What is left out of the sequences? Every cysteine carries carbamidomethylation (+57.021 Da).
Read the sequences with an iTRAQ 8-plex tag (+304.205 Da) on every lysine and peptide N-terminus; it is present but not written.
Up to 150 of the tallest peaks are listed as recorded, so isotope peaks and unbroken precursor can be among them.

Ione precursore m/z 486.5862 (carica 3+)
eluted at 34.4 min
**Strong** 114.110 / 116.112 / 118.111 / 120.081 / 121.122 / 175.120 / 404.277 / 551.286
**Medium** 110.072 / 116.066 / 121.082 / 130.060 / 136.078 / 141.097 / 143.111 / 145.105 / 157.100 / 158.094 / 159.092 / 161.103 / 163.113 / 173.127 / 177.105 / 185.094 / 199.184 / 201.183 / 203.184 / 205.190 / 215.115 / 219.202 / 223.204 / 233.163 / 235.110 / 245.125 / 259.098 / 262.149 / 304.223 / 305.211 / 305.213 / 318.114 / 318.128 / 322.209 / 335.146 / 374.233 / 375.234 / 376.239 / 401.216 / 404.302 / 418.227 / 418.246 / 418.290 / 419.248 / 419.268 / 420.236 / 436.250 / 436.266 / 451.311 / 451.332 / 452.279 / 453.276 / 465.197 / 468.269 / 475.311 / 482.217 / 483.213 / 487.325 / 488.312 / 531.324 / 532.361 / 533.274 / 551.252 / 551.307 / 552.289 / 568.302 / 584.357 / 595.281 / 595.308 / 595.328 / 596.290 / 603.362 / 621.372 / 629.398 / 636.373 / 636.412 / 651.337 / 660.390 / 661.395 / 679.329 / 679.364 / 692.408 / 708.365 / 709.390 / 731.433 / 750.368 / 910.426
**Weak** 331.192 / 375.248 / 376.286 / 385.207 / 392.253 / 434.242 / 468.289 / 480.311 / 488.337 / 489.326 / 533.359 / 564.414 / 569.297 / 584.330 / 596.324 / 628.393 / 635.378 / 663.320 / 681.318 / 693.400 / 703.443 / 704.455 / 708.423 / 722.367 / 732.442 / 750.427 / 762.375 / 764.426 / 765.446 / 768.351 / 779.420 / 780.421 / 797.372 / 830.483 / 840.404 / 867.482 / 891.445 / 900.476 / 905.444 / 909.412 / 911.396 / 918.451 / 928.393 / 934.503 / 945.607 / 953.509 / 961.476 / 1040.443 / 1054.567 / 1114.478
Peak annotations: {"175.120": "y1 +R", "335.146": "y2 +C", "482.217": "y3 +F", "595.308": "y4 +I", "779.420": "y6 +AI", "436.250": "b1 +M", "551.286": "b2 +D", "679.329": "b3 +Q", "750.368": "b4 +A", "158.094": "y1-NH3", "318.128": "y2-NH3", "465.197": "y3-NH3", "533.274": "b2-H2O", "651.337": "a3", "305.211": "cleaved tag", "114.110": "reporter ion", "116.112": "reporter ion", "118.111": "reporter ion", "121.122": "reporter ion", "552.289": "b2 13C"}
Plausible peptides:
#1 MDQAIIFCR	firm, 99%
Modifications: only the fixed ones; Molecular formula: C56[13C]7H104N17[15N]O17S2; Calculated mass: 1456.7473 Da; Error: -7.2 ppm; Source protein: ATP-dependent RNA helicase (DDX1, A0ABI7X6H9); Position in protein: 506-514; Organism: Felis catus; Order taken from the database: none

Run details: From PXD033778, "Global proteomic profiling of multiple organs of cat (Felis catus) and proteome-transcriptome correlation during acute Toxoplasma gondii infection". The sample originates from Felis catus. Conditions of this sample: time: 7 days post-infection. Protein digestion was performed with trypsin. The peptides were measured on TripleTOF 5600.